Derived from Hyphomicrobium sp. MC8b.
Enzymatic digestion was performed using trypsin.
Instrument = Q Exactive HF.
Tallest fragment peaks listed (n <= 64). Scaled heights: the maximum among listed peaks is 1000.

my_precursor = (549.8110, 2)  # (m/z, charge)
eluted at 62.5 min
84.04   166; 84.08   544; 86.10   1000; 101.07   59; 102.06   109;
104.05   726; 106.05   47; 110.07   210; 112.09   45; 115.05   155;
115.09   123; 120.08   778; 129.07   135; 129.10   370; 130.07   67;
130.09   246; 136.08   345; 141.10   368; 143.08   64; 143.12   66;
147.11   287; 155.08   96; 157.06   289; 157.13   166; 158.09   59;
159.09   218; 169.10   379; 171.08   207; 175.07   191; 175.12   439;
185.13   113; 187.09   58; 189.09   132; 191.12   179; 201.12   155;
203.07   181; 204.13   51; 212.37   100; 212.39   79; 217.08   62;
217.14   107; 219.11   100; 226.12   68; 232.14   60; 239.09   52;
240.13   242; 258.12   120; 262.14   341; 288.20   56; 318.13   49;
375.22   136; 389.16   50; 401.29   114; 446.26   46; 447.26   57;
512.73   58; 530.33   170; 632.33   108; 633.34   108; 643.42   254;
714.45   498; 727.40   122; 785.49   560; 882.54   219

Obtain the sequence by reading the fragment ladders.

The precursor has m/z 549.8110 and charge 2+, which gives a neutral mass of 1097.607 Da.

Reading from the C-terminal end, the y series starts at water plus a proton (19.018):
y1 175.12: +156.10 = R
y2 288.20: +113.08 = L/I
y3 401.29: +113.09 = L/I
y4 530.33: +129.04 = E
y5 643.42: +113.09 = L/I
y6 714.45: +71.03 = A
y7 785.49: +71.04 = A
y8 882.54: +97.05 = P
From the final y ion to the full peptide (MH+): 216.07 = a gap that may be D + T, or E + S (this step gives no order)

The steps fix [216.07]PAALELLR, where a mass stands for residues that they leave open. I and L are not distinguished.

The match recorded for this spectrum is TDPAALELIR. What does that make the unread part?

Gap 216.07 -> TD (216.075)
Calculated mass 1097.608 Da; observed 1097.607 Da.

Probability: 99%
What each peak is: 84.04 (Imm-E-H2O) | 86.10 (Imm-L/I) | 102.06 (Imm-E) | 112.09 (Imm-R-NH3) | 158.09 (y1-NH3) | 175.12 (y1) | 189.09 (a2) | 217.08 (b2) | 240.13 (internal PAA) | 288.20 (y2) | 401.29 (y3) | 530.33 (y4) | 643.42 (y5) | 714.45 (y6) | 785.49 (y7) | 882.54 (y8)